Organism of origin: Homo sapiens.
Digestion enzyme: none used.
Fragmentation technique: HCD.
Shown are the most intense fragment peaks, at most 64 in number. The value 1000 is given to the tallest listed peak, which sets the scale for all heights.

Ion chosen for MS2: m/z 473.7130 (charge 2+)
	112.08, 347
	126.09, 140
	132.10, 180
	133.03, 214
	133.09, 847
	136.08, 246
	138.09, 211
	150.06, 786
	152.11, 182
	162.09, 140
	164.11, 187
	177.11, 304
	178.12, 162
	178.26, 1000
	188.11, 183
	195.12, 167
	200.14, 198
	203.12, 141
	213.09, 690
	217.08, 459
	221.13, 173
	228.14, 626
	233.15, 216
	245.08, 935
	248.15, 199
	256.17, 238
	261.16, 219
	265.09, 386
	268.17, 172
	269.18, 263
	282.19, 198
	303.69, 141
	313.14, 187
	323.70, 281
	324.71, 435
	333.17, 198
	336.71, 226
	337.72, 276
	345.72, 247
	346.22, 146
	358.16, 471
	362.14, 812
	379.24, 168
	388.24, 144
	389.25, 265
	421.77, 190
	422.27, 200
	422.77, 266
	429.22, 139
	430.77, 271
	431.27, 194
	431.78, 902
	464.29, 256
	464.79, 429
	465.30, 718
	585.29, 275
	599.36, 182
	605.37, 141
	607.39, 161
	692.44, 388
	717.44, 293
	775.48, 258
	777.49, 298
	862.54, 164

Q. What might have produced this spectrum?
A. DEINLPDM (0.95)

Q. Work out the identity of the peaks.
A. {"150.06": "y1", "217.08": "a2", "245.08": "b2", "265.09": "y2", "358.16": "b3", "362.14": "y3", "585.29": "b5"}

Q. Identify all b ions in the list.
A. b2, b3 and b5.